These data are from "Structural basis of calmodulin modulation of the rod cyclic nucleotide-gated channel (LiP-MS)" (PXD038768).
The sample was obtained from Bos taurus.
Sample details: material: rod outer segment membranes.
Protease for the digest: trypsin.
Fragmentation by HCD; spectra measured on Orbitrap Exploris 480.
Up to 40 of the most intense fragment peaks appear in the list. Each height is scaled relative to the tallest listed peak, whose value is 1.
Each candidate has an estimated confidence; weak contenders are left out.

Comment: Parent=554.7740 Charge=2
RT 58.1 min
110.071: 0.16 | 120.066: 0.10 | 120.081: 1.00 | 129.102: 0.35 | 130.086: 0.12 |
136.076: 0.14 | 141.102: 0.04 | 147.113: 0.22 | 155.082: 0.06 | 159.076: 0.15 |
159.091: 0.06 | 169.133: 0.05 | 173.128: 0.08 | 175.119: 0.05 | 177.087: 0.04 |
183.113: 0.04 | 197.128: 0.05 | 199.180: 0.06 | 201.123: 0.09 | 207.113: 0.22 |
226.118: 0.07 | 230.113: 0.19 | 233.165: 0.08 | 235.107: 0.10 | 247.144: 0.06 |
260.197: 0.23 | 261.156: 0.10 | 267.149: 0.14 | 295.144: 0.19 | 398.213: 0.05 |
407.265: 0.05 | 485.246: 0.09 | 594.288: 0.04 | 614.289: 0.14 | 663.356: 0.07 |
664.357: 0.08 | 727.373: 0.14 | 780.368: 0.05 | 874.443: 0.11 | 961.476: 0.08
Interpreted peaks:
m/z 110.071: immonium H
m/z 120.081: immonium F
m/z 129.102: y1-H2O
m/z 130.086: y1-NH3
m/z 147.113: y1
m/z 207.113: a2
m/z 235.107: b2
m/z 261.156: y2
m/z 398.213: y3
m/z 485.246: y4
m/z 614.289: y5
m/z 727.373: y6
m/z 874.443: y7
m/z 961.476: y8
Best candidate: FSFLESHNK (high)
Modified residues: none
Chemical formula: C51H73N13O15
Theoretical neutral mass: 1107.5349 Da
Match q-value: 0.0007
From protein: Astrocytic phosphoprotein PEA-15 (PEA15, Q0VCY8)
Location: 46-54
Species: Bos taurus
Order taken from the database: none